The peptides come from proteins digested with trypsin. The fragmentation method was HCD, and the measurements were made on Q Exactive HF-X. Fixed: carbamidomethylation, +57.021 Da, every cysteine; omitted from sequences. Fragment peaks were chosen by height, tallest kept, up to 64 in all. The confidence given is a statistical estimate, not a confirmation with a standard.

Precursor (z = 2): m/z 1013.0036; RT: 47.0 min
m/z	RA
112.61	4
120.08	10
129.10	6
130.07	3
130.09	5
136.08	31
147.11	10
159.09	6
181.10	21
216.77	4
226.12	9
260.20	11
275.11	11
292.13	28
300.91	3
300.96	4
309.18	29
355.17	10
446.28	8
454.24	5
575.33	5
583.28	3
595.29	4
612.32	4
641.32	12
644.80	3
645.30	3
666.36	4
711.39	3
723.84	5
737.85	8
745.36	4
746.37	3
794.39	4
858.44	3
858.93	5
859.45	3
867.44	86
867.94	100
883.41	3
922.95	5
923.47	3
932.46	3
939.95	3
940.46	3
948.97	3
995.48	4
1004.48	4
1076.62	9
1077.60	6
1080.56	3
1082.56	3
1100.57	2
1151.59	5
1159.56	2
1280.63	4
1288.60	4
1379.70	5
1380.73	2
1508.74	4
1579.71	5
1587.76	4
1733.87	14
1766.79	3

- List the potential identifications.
  YQPQEVEAGRYEEWLK (confident)

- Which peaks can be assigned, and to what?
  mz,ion
129.10,y1-H2O
130.09,y1-NH3
136.08,imm(Y)
147.11,y1
159.09,imm(W)
226.12,internal-QP
260.20,y2
275.11,b2-NH3
292.13,b2
355.17,internal-PQE
446.28,y3
454.24,internal-PQEV
575.33,y4
583.28,internal-PQEVE
745.36,b6
746.37,y12-NH3²⁺
858.44,y14-H2O²⁺
858.93,y14-NH3²⁺
867.44,y6
883.41,b14²⁺
922.95,y15-NH3²⁺
939.95,b15²⁺
1004.48,precursor-NH3²⁺
1080.56,y8
1151.59,y9
1280.63,y10
1379.70,y11
1508.74,y12
1579.71,b13
1733.87,y14

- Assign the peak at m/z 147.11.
  The ion observed at m/z 147.11 is y1. It represents the last residue (K), charge 1+.

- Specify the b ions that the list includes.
  b2, b6, b13, b14 and b15.